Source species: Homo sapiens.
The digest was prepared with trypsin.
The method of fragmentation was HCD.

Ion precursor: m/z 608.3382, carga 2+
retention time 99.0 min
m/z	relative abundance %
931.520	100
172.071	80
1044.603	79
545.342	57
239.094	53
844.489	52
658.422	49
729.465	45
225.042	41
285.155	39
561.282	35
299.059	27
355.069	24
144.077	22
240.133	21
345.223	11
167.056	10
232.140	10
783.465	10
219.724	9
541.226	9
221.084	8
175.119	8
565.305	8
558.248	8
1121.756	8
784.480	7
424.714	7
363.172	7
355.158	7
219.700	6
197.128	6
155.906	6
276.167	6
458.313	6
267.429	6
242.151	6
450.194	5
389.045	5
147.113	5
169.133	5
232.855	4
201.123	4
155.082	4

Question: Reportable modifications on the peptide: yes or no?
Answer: The answer is yes: carbamylation on the N-terminus.

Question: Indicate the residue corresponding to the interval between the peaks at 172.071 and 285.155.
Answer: Gap: 113.084 | Match: leucine or isoleucine (L/I) | Residue mass: 113.084

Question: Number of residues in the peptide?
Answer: The peptide is 11 residues long.

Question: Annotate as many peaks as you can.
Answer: 144.077 = a1; 172.071 = b1; 175.119 = y1; 201.123 = int LS; 232.140 = y2; 285.155 = b2; 345.223 = y3; 355.158 = b3-NH3; 458.313 = y4; 541.226 = b5-NH3; 545.342 = y5; 558.248 = b5; 658.422 = y6; 729.465 = y7; 844.489 = y8; 931.520 = y9; 1044.603 = y10

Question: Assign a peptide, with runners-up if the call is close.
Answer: [Carbamyl]-QLSDAISIIGR
Confidence in the match: near certain